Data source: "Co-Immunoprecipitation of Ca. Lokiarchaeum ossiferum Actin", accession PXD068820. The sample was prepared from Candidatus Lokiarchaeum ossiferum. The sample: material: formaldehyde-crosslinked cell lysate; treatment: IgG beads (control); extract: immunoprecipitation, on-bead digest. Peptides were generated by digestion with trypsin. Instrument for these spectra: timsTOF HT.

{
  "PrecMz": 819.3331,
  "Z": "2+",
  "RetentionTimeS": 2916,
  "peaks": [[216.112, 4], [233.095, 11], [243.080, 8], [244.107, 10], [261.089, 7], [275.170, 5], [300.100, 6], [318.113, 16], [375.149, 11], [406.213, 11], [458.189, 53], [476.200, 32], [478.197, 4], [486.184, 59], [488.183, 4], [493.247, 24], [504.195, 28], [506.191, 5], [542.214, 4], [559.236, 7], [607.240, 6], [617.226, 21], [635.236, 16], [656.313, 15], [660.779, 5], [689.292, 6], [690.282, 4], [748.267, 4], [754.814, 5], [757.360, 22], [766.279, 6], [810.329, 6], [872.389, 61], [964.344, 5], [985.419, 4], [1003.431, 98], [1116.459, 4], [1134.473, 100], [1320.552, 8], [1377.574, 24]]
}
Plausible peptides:
1) EMGWMMDTYSMQK [almost certain, 99%]
Chemical formula: C69H104N16O22S4; Calculated mass: 1636.6394 Da; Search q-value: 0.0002; Neutral mass: 1636.652 Da
Annotation:
  275.170 y2
  406.213 y3
  493.247 y4
  656.313 y5
  757.360 y6
  872.389 y7
  1003.431 y8
  1134.473 y9
  1320.552 y10
  660.779 y10^2
  1377.574 y11
  689.292 y11^2
  754.814 y12^2
  261.089 b2
  318.113 b3
  504.195 b4
  635.236 b5
  766.279 b6
  985.419 y8-H2O
  1116.459 y9-H2O
  243.080 b2-H2O
  300.100 b3-H2O
  486.184 b4-H2O
  617.226 b5-H2O
  748.267 b6-H2O
  964.344 b8-H2O
  233.095 a2
  476.200 a4
  607.240 a5
  810.329 p-H2O^2
  375.149 int(MGW)
  506.191 int(MGWM)